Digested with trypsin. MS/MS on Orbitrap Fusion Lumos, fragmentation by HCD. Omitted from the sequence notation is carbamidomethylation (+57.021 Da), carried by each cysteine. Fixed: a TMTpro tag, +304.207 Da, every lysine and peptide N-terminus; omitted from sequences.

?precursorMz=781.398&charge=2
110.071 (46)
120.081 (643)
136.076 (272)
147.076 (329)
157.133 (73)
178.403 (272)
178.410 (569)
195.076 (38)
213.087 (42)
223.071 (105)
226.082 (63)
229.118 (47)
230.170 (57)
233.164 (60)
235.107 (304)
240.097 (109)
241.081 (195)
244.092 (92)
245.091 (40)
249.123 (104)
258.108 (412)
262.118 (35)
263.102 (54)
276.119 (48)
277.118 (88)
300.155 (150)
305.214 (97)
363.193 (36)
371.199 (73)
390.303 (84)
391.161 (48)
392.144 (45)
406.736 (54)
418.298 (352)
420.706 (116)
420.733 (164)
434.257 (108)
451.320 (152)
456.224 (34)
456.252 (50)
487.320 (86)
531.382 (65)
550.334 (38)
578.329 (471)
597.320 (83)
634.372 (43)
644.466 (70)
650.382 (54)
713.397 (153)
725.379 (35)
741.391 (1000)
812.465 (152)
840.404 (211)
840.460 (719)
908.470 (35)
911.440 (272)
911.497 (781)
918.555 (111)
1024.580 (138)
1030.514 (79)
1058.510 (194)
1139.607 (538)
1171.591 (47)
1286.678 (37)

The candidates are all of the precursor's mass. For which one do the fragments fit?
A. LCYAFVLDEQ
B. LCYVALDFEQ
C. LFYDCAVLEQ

Final answer: B, LCYVALDFEQ.

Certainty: 0.99
What each peak is: 147.08 [y1] | 276.12 [y2] | 418.30 [b1] | 578.33 [b2] | 741.39 [b3] | 840.46 [b4] | 911.50 [b5] | 1024.58 [b6] | 1139.61 [b7] | 1286.68 [b8] | 258.11 [y2-H2O] | 390.30 [a1] | 550.33 [a2] | 713.40 [a3] | 812.47 [a4] | 229.12 [int(LD)] | 235.11 [int(DF-CO)] | 249.12 [int(FE-CO)] | 263.10 [int(DF)] | 277.12 [int(FE)] | 300.16 [int(ALD)] | 392.14 [int(DFE)] | 120.08 [F immonium] | 136.08 [Y immonium] | 305.21 [intact tag]